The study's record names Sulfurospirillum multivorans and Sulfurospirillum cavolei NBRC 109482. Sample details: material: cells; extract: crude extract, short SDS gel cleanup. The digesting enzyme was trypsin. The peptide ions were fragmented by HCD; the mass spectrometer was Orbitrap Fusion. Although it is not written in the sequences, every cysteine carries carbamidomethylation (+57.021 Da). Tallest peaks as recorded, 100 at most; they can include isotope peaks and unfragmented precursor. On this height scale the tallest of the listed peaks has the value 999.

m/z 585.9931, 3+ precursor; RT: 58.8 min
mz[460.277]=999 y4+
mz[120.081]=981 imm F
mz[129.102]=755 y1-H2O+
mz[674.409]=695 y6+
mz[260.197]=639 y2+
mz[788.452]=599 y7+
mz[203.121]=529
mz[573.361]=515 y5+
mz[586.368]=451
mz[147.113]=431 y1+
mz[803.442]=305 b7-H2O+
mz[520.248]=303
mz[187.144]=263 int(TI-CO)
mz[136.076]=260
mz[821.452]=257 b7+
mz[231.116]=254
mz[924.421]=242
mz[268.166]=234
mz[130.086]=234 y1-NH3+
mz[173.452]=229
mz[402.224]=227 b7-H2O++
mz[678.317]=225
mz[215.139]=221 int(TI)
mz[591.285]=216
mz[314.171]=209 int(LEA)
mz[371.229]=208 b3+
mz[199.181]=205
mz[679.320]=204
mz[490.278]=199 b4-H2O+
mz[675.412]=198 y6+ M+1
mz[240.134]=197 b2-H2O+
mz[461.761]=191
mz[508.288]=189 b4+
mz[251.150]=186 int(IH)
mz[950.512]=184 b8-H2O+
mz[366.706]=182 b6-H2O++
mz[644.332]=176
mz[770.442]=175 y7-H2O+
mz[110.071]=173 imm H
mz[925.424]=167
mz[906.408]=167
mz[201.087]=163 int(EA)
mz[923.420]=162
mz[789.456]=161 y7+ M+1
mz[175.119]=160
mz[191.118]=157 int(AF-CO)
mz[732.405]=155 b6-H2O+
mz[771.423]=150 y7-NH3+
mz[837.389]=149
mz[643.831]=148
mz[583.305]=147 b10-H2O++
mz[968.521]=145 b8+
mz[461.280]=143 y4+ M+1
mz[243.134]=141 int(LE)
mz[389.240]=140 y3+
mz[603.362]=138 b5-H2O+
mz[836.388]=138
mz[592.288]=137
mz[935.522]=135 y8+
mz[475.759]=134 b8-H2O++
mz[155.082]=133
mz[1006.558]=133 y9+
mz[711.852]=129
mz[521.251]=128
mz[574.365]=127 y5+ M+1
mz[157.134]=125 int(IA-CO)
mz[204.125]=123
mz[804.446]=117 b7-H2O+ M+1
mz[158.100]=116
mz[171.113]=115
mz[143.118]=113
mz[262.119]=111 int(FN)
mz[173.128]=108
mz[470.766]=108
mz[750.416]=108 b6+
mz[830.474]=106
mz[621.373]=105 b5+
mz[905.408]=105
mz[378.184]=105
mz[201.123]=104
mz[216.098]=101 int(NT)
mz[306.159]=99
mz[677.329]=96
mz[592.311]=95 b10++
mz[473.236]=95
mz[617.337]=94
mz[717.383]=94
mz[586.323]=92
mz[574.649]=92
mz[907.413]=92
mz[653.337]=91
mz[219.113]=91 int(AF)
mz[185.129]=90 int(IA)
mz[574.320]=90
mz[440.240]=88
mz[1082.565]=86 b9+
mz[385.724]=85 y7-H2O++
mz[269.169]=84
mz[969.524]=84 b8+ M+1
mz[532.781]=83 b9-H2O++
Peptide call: EKIHLEAFNTIAELK
Est. probability: 99%
Chemical formula: C80H130N20O24; Monoisotopic mass: 1754.9567 Da; Intensity explained: 63%; Bonds covered: 12 of 14; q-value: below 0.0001; Organism: Sulfurospirillum multivorans; Neutral mass: 1754.957 Da; Order not fixed by the main ion series: E1-I3
Another precursor seems to contribute: MVFAPGLLSGTSASNSGR, charge 3, m/z 584.63; its peaks: 175.119 = y1+, 231.116 = b2+, 378.184 = b3+, 520.248 = y5+, 591.285 = y6+, 678.317 = y7+, 836.388 = y9+, 923.420 = y10+